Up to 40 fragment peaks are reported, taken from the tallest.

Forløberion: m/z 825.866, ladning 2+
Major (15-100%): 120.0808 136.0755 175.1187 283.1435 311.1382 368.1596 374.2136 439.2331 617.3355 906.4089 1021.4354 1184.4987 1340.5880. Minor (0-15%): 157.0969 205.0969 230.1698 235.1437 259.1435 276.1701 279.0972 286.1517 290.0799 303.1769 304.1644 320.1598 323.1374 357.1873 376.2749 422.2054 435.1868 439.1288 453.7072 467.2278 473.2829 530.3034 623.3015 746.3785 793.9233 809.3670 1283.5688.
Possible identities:
1. YFGVYDC[Carbamidomethyl]ESGVAQR (prob. 0.99)
Modifications: carbamidomethylation on C7; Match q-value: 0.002; Residues the ladder does not order: Y1-F2
Explained peaks: {"120.0808": "immonium F", "136.0755": "immonium Y", "157.0969": "internal GV", "175.1187": "y1", "205.0969": "internal FG", "279.0972": "internal YD", "283.1435": "a2", "286.1517": "y2-NH3", "290.0799": "internal C[Carbamidomethyl]E", "303.1769": "y2", "304.1644": "internal FGV", "311.1382": "b2", "320.1598": "internal GVY", "357.1873": "y3-NH3", "368.1596": "b3", "374.2136": "y3", "435.1868": "internal GVYD", "439.1288": "internal YDC[Carbamidomethyl]", "439.2331": "a4", "453.7072": "y8(2+)", "467.2278": "b4", "473.2829": "y4", "530.3034": "y5", "617.3355": "y6", "746.3785": "y7", "906.4089": "y8", "1021.4354": "y9", "1184.4987": "y10", "1283.5688": "y11", "1340.5880": "y12"}

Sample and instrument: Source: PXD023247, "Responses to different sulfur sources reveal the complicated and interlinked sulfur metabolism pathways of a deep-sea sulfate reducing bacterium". organism=Oceanidesulfovibrio marinus. Recorded for this sample: run type: fraction series; strain: CS1; material: cells. enzyme=trypsin. Fragment spectra were generated by HCD and measured on Q Exactive Plus.